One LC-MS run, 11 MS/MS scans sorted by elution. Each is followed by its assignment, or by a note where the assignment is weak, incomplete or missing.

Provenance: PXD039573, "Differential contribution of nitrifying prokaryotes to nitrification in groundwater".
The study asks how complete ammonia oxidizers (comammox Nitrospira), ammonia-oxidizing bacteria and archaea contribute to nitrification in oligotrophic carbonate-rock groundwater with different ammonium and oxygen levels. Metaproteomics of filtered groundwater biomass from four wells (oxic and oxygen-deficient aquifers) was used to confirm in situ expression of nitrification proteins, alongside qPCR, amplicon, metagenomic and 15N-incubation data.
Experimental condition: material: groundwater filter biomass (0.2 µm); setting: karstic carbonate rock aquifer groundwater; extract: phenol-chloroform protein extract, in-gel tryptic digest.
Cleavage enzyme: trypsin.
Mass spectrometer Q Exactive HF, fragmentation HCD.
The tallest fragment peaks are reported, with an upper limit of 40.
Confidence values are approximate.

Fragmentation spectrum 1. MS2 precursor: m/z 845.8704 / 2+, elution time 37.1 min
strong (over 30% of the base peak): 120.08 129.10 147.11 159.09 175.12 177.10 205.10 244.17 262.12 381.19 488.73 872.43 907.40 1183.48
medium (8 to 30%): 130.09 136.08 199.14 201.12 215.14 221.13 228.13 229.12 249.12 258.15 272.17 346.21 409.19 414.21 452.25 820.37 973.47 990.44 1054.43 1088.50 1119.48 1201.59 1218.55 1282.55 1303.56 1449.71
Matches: no peptide assigned

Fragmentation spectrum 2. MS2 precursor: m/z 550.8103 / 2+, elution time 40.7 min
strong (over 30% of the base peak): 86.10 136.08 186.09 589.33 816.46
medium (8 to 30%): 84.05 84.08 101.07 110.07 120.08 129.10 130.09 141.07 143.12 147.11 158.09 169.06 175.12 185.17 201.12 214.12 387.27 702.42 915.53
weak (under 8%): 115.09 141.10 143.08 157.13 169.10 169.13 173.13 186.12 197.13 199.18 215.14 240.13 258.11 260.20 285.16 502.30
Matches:
1) ANVNISDIVR	0.75
Fragment matches: {"86.10": "immonium L/I", "158.09": "a2", "169.06": "b2-NH3", "173.13": "internal IS-CO", "175.12": "y1", "186.09": "b2", "186.12": "internal NV-CO", "201.12": "internal IS", "214.12": "internal NV", "285.16": "b3", "387.27": "y3", "502.30": "y4", "589.33": "y5", "702.42": "y6", "816.46": "y7", "915.53": "y8"}

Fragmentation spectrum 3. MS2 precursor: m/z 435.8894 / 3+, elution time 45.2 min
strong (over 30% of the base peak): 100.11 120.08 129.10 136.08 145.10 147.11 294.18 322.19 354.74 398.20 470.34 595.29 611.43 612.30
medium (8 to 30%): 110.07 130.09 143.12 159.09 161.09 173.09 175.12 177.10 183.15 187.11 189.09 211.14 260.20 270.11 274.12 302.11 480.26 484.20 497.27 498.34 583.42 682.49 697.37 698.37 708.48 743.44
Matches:
1) KPGDVDVDWFK	0.75
Fragment matches: {"120.08": "immonium F", "129.10": "y1-H2O", "130.09": "y1-NH3", "147.11": "y1", "159.09": "immonium W", "270.11": "internal PGD", "294.18": "y2", "398.20": "b4", "480.26": "y3", "484.20": "internal PGDVD", "497.27": "b5", "595.29": "y4", "612.30": "b6"}

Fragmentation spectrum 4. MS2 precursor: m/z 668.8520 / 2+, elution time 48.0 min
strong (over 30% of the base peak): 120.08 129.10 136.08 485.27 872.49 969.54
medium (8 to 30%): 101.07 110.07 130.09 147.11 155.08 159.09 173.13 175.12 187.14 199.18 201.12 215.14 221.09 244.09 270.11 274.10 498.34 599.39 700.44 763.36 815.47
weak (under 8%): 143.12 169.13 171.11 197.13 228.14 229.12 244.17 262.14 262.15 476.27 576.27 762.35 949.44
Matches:
1) YGFPGDTTPIIR	0.75
Fragment matches: {"120.08": "immonium F", "136.08": "immonium Y", "155.08": "internal PG", "175.12": "y1", "221.09": "b2", "270.11": "internal PGD", "274.10": "internal GDT", "476.27": "y9-H2O²⁺", "485.27": "y9²⁺", "498.34": "y4", "599.39": "y5", "700.44": "y6", "815.47": "y7", "872.49": "y8", "969.54": "y9"}

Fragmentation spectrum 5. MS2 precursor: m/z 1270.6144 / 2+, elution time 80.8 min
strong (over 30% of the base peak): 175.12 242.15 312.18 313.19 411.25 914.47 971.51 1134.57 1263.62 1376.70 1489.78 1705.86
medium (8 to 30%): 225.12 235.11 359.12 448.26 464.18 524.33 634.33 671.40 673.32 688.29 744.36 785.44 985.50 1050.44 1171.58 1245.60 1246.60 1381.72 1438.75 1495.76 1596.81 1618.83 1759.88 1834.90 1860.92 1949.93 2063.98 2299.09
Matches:
1) LQAYNDESEIIEYGENFIVHR picked at isotope +1	0.99
Backbone bonds with an ion: 18 of 20
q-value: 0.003
Residues the ladder does not order: L1-Q2, G14-E15
Fragment matches: {"175.12": "y1", "225.12": "b2-NH3", "235.11": "internal AY", "242.15": "b2", "312.18": "y2", "313.19": "b3", "359.12": "internal NDE", "411.25": "y3", "464.18": "internal AYND", "524.33": "y4", "671.40": "y5", "688.29": "b6-NH3", "785.44": "y6", "971.51": "y8", "1050.44": "b9", "1134.57": "y9", "1245.60": "y10-H2O", "1246.60": "y10-NH3", "1263.62": "y10", "1376.70": "y11", "1489.78": "y12", "1618.83": "y13", "1705.86": "y14", "1834.90": "y15", "1949.93": "y16", "2063.98": "y17"}

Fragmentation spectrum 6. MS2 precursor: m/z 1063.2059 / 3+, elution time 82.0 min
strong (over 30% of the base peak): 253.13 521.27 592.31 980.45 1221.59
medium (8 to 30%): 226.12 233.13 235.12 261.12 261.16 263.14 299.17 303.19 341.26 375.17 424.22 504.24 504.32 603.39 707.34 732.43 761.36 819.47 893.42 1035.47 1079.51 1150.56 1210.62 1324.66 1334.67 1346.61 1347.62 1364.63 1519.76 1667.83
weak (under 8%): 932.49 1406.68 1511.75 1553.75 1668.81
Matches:
1) KLVFVESPYM(ox)NWGVGQLAAVSWDAPYNK picked at isotope +2	0.98
Backbone bonds with an ion: 14 of 27
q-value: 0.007
Residues the ladder does not order: K1-V3, F4-M10, W12-V14, G15-Q16, A19-V20, N27-K28
Fragment matches: {"233.13": "internal PY-CO", "261.12": "internal PY", "261.16": "y2", "299.17": "internal GQL", "341.26": "b3", "375.17": "internal PYN", "424.22": "y3", "504.24": "y4-NH3", "521.27": "y4", "592.31": "y5", "707.34": "y6", "893.42": "y7", "980.45": "y8", "1150.56": "y10", "1210.62": "b10", "1221.59": "y11", "1324.66": "b11", "1334.67": "y12", "1519.76": "y14"}

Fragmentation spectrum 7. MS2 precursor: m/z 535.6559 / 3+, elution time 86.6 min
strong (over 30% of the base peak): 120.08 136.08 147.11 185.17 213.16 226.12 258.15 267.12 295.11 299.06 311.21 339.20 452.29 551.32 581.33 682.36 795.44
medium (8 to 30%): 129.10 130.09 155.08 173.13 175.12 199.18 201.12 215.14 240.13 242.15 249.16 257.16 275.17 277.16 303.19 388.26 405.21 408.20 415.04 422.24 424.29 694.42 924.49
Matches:
1) LIPGALLELMYIQK picked at isotope +3	0.99
Backbone bonds with an ion: 8 of 13
Residues the ladder does not order: L1-A5
Fragment matches: {"129.10": "y1-H2O", "130.09": "y1-NH3", "136.08": "immonium Y", "147.11": "y1", "199.18": "a2", "226.12": "internal PGA", "242.15": "internal GAL", "257.16": "y2-H2O", "258.15": "y2-NH3", "275.17": "y2", "339.20": "internal IPGA", "388.26": "y3", "405.21": "internal YIQ", "408.20": "internal LMY", "424.29": "a5", "452.29": "b5", "551.32": "y4", "581.33": "internal PGALLE", "682.36": "y5", "795.44": "y6", "924.49": "y7"}

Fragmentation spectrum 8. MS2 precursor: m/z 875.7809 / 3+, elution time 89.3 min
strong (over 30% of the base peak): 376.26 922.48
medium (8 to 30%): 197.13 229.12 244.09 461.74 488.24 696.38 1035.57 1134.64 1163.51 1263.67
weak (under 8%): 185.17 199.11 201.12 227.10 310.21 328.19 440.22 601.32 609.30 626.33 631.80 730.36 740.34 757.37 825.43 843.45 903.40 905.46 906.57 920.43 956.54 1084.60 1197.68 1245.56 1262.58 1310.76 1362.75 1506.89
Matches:
1) VNQNGLMYGEGVVEVLPEGFGFLR picked at isotope +1	0.90
Backbone bonds with an ion: 11 of 23
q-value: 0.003
Residues the ladder does not order: V1-L6, G9-G11, G19-R24
Fragment matches: {"199.11": "internal PE-CO", "201.12": "internal VE-CO", "227.10": "internal PE", "229.12": "internal VE", "244.09": "internal GEG", "310.21": "internal VLP", "328.19": "internal VVE", "461.74": "y8²⁺", "609.30": "b6-NH3", "626.33": "b6", "696.38": "y6", "740.34": "b7-NH3", "757.37": "b7", "825.43": "y7", "903.40": "b8-NH3", "905.46": "y8-NH3", "920.43": "b8", "922.48": "y8", "1035.57": "y9", "1134.64": "y10", "1163.51": "b11", "1245.56": "b12-NH3", "1262.58": "b12", "1263.67": "y11", "1362.75": "y12"}

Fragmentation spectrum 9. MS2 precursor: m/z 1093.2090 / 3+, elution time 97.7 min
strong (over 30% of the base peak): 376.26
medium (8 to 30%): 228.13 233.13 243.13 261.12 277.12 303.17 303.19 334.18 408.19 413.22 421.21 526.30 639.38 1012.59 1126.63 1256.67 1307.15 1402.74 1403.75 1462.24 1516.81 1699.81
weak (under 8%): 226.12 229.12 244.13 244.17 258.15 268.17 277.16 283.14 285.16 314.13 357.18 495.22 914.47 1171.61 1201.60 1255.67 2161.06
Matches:
1) GYLSPYFVTSPDTMEAIFENPYILIHEK picked at isotope +3	0.85
Backbone bonds with an ion: 9 of 27
Residues the ladder does not order: G1-L3, P5-I17, P21-I23, H26-K28
Fragment matches: {"258.15": "y2-H2O", "314.13": "internal PDT", "334.18": "b3", "408.19": "internal PYF", "413.22": "y3", "421.21": "b4", "495.22": "internal SPYF", "526.30": "y4", "639.38": "y5", "1012.59": "y8", "1126.63": "y9", "1255.67": "y10", "1256.67": "y10 isotope", "1402.74": "y11", "1403.75": "y11 isotope"}

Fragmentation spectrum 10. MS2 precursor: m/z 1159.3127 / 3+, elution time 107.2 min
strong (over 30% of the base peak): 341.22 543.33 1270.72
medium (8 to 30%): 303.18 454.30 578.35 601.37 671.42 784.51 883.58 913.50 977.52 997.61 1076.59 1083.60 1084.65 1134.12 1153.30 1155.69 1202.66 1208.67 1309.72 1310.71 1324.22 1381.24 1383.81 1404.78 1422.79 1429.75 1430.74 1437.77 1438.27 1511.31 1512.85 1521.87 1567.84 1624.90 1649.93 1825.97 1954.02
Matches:
1) NIILFIDELHTLVGAGGAEGAIDASNVLKPALSR picked at isotope +1	0.99
Backbone bonds with an ion: 19 of 33
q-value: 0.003
Residues the ladder does not order: N1-I3, D7-L9, G14-A15, G16-A21, P30-R34
Fragment matches: {"341.22": "b3", "454.30": "b4", "543.33": "y5", "578.35": "y11²⁺", "601.37": "b5", "671.42": "y6", "784.51": "y7", "883.58": "y8", "913.50": "y19²⁺", "977.52": "y21²⁺", "997.61": "y9", "1083.60": "y23²⁺", "1084.65": "y10", "1134.12": "y24²⁺", "1153.30": "precursor-NH3³⁺", "1155.69": "y11", "1202.66": "y25²⁺", "1208.67": "b10", "1270.72": "y12", "1309.72": "b11", "1310.71": "b11 isotope", "1381.24": "y28²⁺", "1383.81": "y13", "1404.78": "b12-H2O", "1422.79": "b12", "1437.77": "y29²⁺", "1438.27": "y29²⁺ isotope", "1511.31": "y30²⁺", "1521.87": "b13", "1567.84": "y31²⁺", "1649.93": "b15", "1825.97": "y19", "1954.02": "y21"}

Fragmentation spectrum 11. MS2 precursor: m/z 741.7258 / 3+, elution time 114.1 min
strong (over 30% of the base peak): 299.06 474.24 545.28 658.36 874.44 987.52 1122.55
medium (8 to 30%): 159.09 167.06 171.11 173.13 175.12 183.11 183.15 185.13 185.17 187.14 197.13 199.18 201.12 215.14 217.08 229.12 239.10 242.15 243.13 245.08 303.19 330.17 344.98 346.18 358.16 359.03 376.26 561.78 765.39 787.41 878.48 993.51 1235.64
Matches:
1) KTIQM(ox)FLDEIISELAQGNR picked at isotope +1	0.99
Backbone bonds with an ion: 12 of 18
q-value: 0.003
Residues the ladder does not order: K1-F6, G17-N18
Fragment matches: {"173.13": "internal IS-CO", "175.12": "y1", "183.11": "internal IS-H2O", "185.13": "internal LA", "187.14": "internal TI-CO", "197.13": "internal TI-H2O", "201.12": "internal IS", "215.14": "internal TI", "217.08": "internal SE", "229.12": "internal LD", "242.15": "internal IQ", "243.13": "internal EI", "245.08": "internal DE", "330.17": "internal ISE", "346.18": "y3", "358.16": "internal LDE", "474.24": "y4", "545.28": "y5", "561.78": "b9²⁺", "658.36": "y6", "765.39": "b6", "787.41": "y7", "874.44": "y8", "878.48": "b7", "987.52": "y9", "993.51": "b8", "1122.55": "b9", "1235.64": "b10"}